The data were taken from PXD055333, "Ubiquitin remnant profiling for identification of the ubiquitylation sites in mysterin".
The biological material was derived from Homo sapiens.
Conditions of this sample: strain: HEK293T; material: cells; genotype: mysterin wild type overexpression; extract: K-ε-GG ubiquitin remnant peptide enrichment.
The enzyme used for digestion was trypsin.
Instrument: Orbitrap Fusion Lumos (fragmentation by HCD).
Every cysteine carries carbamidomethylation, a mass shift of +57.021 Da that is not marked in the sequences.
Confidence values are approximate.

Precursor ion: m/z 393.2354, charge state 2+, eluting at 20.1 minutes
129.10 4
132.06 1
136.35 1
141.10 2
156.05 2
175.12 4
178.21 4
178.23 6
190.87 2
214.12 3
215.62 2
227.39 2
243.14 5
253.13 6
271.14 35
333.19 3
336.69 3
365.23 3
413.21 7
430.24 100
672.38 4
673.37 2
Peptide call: GKGLPTGR
Confidence in the match: 95%
PTMs: none; Theoretical neutral mass: 784.4555 Da; Precursor error: +0.9 ppm; Share of listed intensity explained: 61%; Backbone bonds with an ion: 4 of 7; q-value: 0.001; Source protein: Tyrosine-protein phosphatase non-receptor type 13 (PTPN13, Q12923); Protein positions: 206-213; Organism: Homo sapiens; Measured neutral mass: 784.456 Da; Residues whose order the peaks leave open: G1-G3, T6-G7
Peak annotations:
175.12,y1
215.62,y4^2
243.14,b3
333.19,y3
413.21,y4-17
430.24,y4